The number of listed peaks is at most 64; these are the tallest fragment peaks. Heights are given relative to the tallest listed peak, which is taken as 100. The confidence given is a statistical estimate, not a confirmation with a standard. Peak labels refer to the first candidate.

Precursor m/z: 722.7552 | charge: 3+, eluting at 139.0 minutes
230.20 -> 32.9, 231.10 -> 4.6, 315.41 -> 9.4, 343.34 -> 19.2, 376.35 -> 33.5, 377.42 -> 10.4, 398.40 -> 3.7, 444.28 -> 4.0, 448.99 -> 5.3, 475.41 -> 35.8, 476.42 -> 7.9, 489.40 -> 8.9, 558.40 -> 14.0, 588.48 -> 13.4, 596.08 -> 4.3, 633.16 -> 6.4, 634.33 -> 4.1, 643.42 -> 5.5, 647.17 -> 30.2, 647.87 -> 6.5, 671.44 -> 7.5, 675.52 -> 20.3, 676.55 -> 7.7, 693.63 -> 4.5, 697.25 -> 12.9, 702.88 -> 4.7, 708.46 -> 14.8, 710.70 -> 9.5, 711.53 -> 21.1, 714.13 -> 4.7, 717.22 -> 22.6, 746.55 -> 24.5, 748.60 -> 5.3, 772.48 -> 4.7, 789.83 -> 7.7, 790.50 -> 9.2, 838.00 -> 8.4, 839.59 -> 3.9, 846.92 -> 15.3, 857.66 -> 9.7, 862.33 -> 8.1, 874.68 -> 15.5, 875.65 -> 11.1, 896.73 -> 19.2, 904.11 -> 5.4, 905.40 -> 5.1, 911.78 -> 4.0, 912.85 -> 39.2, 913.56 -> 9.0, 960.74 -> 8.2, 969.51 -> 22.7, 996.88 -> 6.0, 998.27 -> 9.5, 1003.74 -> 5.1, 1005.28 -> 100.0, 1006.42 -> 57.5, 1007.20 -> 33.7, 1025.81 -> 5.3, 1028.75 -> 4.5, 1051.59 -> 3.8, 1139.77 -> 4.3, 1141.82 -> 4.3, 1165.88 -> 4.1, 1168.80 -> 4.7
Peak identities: 315.41 = a1, 343.34 = b1, 376.35 = y1, 377.42 = y1 13C, 444.28 = b2, 475.41 = y2, 476.42 = y2 13C, 558.40 = b3, 588.48 = y3, 647.17 = b9^2+, 671.44 = b4, 675.52 = y4, 676.55 = y4 13C, 746.55 = y5, 748.60 = y11^2+, 772.48 = b5, 846.92 = b13^2+, 857.66 = y6-NH3, 862.33 = y13^2+, 874.68 = y6, 875.65 = y6 13C, 912.85 = y14^2+, 1028.75 = b7, 1141.82 = b8
Interpretation: [+229.1629]-ITNLTQQLEQASIVK[+229.1629], carrying a sodium ion in place of a proton (+21.982 Da) at an undetermined site [90%]
Organism: Mus musculus
Observed mass: 2165.244 Da

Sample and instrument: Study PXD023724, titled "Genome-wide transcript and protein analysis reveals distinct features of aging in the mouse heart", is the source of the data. This one is from Mus musculus. The sample: strain: Diversity Outbred; material: heart; mixed in run: 10 mice of ages 6, 12 and 18 months, both sexes. Protein cleavage by trypsin. Recorded with CID fragmentation (instrument: Orbitrap Fusion). Fragment m/z values are accurate only to about 0.5.